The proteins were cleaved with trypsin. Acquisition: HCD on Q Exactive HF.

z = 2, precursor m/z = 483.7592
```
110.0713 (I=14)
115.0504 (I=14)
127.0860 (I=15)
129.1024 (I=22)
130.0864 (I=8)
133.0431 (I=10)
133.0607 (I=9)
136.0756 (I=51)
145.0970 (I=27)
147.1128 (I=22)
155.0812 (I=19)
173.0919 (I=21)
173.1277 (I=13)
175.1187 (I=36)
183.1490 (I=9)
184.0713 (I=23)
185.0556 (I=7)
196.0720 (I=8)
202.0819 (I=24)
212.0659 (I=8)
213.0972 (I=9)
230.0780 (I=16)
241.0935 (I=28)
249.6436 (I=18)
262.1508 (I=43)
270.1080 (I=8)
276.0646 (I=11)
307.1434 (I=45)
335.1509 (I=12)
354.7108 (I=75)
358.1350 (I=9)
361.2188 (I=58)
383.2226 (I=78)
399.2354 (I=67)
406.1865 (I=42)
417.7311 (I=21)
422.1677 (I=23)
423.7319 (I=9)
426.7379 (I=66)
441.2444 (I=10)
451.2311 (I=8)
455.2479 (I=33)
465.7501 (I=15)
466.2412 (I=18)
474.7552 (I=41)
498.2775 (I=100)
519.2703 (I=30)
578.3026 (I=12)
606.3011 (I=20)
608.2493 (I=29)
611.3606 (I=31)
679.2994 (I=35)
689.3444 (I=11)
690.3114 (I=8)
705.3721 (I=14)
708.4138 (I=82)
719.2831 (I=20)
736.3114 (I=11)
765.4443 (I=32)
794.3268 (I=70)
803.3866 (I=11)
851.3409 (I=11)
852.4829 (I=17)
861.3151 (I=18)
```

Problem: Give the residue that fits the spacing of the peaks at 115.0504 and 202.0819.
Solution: Gap 87.0315: serine (S), residue mass 87.0320.

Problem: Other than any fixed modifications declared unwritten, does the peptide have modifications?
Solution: Negative.

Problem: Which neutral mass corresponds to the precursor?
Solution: Subtract 1.00728 from the m/z and multiply the result by 2: 965.504 Da.

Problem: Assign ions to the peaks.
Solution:
ion	m/z
immonium H	110.0713
b2	115.0504
int. GP-CO	127.0860
int. GP	155.0812
y1	175.1187
b3-H2O	184.0713
b3	202.0819
b4-H2O	241.0935
y2	262.1508
y6++	354.7108
y3	361.2188
y7++	383.2226
y8-H2O++	417.7311
y8++	426.7379
b6-H2O	451.2311
y9++	455.2479
prec-H2O++	474.7552
y4	498.2775
a7	578.3026
b7	606.3011
y5	611.3606
b8	705.3721
y6	708.4138

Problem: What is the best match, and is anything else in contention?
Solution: GGSGPLHVSR
How sure: confident, 99%
Probable co-eluting peptide: ATDC[Carbamidomethyl]LAC[Carbamidomethyl]R (2+, m/z 483.71): b2 173.0919, y2 335.1509, y3 406.1865, y4 519.2703, y5 679.2994, y6 794.3268